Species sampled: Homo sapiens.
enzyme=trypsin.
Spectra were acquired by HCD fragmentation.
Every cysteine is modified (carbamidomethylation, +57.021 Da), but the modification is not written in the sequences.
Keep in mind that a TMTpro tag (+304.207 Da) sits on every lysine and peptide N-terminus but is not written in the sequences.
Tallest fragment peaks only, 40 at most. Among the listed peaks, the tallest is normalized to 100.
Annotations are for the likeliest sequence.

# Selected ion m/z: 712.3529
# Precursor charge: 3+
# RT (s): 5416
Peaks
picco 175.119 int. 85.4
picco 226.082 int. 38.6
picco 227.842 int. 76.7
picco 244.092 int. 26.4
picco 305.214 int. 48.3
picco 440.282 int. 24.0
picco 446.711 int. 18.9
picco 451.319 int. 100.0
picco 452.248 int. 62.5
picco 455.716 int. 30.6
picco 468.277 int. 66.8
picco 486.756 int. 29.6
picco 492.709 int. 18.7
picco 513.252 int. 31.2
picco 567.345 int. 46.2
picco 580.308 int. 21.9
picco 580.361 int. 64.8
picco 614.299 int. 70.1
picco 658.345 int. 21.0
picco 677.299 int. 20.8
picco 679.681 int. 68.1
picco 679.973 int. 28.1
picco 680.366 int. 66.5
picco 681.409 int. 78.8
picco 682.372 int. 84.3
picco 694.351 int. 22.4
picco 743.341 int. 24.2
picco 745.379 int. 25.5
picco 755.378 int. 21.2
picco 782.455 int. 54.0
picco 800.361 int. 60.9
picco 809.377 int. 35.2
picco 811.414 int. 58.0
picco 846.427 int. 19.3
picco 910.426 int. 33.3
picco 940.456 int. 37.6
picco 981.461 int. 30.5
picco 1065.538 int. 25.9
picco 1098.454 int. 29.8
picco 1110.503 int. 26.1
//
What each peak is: 305.21: tag ion, 451.32: y1, 452.25: b1, 580.31: b2, 580.36: y2, 681.41: y3, 694.35: b3, 745.38: b4-CH4SO, 782.46: y4, 809.38: b4, 846.43: b5-CH4SO, 910.43: b5, 981.46: b6, 1110.50: b7
Best match: M[Oxidation]QNDTAENETTEK (confidence 0.99)
Molecular formula: C74[13C]14H145N19[15N]4O35S
Calculated mass: 2134.0345 Da
Matched intensity: 36%
Bond coverage: 11 of 12
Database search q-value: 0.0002
Protein match: Caldesmon (CALD1, Q05682)
Precursor neutral mass: 2134.037 Da
Order not shown by the fragments: N8-E9